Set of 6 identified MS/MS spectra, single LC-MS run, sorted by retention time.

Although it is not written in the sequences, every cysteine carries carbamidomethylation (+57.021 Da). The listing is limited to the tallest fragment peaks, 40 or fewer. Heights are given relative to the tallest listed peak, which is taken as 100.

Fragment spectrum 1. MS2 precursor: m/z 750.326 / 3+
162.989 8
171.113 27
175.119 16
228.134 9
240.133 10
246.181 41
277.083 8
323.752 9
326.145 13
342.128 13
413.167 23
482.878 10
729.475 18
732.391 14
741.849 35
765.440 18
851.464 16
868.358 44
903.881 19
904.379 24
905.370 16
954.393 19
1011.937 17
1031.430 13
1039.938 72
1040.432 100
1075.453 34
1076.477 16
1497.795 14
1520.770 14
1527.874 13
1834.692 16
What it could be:
  VAGGGTAGGDRWEGEDEDEDVK, probability 0.90
Intensity explained: 54%
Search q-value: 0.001
Measured neutral mass: 2247.956 Da
Residues whose order the peaks leave open: G8-D20, V21-K22
Fragment ions:
171.11 b2
228.13 b3
246.18 y2
868.36 y15 2+
903.88 y16 2+
904.38 y16 2+ 13C
954.39 y17 2+
1039.94 y20 2+
1040.43 y20 2+ 13C
1075.45 y21 2+

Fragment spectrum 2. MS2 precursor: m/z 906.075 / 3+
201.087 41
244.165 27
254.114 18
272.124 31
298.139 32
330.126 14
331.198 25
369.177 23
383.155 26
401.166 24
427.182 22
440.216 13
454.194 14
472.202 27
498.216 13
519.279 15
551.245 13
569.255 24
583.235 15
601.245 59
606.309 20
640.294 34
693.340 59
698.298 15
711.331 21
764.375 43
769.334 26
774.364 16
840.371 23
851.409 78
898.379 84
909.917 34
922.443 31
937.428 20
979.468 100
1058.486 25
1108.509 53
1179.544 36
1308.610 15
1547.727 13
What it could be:
  EAAEAEPAEPSSPAAEAEGASASSTSSPK, probability 0.99
Intensity explained: 89%
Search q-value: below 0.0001
Taxon: Mus musculus
Measured neutral mass: 2715.203 Da
Residues whose order the peaks leave open: E1-A2, P10-S12, P13-E16, T25-S26, P28-K29
Fragment ions:
201.09 b2
244.17 y2
254.11 b3-H2O
272.12 b3
298.14 internal-AEP
330.13 internal-EAE
331.20 y3
369.18 internal-AEPA
383.16 b4-H2O
401.17 b4
427.18 internal-EAEP
440.22 internal-PSSPA
454.19 b5-H2O
472.20 b5
519.28 y5
569.26 internal-PAEPSS
583.24 b6-H2O
601.25 b6
606.31 y6
693.34 y7
698.30 b7
764.38 y8
769.33 b8
774.36 y17 2+
851.41 y9
898.38 b9
909.92 y20 2+
922.44 y10
979.47 y11
1058.49 y23 2+
1108.51 y12
1179.54 y13
1547.73 y17

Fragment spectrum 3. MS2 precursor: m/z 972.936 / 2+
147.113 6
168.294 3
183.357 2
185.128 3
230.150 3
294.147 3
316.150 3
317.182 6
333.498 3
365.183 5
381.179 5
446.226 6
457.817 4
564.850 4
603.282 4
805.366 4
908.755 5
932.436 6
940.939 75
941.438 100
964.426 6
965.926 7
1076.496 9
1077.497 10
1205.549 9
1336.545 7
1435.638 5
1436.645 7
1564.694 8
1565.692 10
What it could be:
  LAEQAERYDEMVESM[Oxidation]K, probability 0.90
Intensity explained: 82%
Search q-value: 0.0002
Taxon: Mus musculus
Measured neutral mass: 1943.857 Da
Residues whose order the peaks leave open: L1-A2, E3-D9, M11-V12
Fragment ions:
147.11 y1
185.13 b2
230.15 y2-CH4SO
294.15 y2
317.18 y3-CH4SO
381.18 y3
446.23 y4-CH4SO
940.94 p-CH4SO 2+
941.44 p-CH4SO 2+ 13C
964.43 p-NH3 2+
1076.50 b9
1077.50 b9 13C
1205.55 b10
1435.64 b12
1436.65 b12 13C
1564.69 b13
1565.69 b13 13C

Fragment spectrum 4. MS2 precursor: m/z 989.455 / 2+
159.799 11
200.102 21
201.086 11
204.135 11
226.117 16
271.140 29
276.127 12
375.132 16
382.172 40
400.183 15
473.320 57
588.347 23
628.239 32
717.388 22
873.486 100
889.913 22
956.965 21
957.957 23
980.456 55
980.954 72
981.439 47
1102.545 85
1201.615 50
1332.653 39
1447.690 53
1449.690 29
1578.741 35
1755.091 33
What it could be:
  EAAQMDMVNDGVEDLRGK, probability 0.99
Intensity explained: 78%
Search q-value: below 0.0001
Taxon: Mus musculus
Measured neutral mass: 1976.895 Da
Residues whose order the peaks leave open: E1-A2, A3-Q4, N9-D10, G11-V12, L15-R16, G17-K18
Fragment ions:
200.10 internal-AQ
201.09 b2
204.14 y2
271.14 internal-AAQ
375.13 internal-QMD
382.17 b4-H2O
400.18 b4
473.32 y4
588.35 y5
628.24 b6-H2O
717.39 y6
873.49 y8
980.46 p-H2O 2+
980.95 p-NH3 2+
1102.55 y10
1201.62 y11
1332.65 y12
1447.69 y13
1578.74 y14

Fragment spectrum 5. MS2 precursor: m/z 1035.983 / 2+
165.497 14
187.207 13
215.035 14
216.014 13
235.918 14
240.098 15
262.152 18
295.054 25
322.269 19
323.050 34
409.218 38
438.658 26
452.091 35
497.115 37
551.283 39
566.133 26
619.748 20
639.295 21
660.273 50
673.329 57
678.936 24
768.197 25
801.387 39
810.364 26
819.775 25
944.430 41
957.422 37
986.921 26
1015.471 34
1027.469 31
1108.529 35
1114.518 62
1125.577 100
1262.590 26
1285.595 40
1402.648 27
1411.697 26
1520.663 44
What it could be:
  [Gln->pyro-Glu]-QNRYDGQVAVFGSDFQEK, probability 0.90
Intensity explained: 33%
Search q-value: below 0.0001
Taxon: Mus musculus
Measured neutral mass: 2069.951 Da
Residues whose order the peaks leave open: Q1-D5, G6-V8, G12-D14, F15-K18
Fragment ions:
551.28 y4
660.27 b5
810.36 y7
944.43 b8
957.42 y8
1015.47 b9
1027.47 p-NH3 2+
1114.52 b10
1411.70 y13
1520.66 b14

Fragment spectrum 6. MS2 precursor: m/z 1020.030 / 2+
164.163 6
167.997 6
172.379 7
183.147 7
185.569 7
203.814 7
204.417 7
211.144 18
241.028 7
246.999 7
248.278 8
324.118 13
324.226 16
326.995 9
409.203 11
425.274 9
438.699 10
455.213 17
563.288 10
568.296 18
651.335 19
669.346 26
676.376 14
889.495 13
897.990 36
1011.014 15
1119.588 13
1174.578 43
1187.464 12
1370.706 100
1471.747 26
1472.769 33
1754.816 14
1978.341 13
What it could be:
  EDPLLTPVPASENPFREK, probability 0.90
Intensity explained: 66%
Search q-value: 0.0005
Taxon: Mus musculus
Measured neutral mass: 2038.045 Da
Residues whose order the peaks leave open: E1-D2, P3-L4, P7-V8, P9-N13, P14-K18
Fragment ions:
183.15 internal-PL-CO
211.14 internal-PL
324.12 b3-H2O
324.23 internal-PLL
425.27 internal-PLLT
455.21 b4
568.30 b5
651.34 b6-H2O
669.35 b6
676.38 y5
897.99 y16 2+
1011.01 p-H2O 2+
1174.58 y10
1370.71 y12
1471.75 y13

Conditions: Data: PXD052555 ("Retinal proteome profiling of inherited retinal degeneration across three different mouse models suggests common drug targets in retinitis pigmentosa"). The sample derives from Mus musculus. Sample details: material: retina; genotype: wild type; health: healthy; time: postnatal day 38; setting: dark rearing to postnatal day 28, then cyclic light rearing for 9 days; sex: female. The enzyme used for digestion was trypsin. The measurements used Q Exactive as the mass spectrometer and HCD for fragmentation.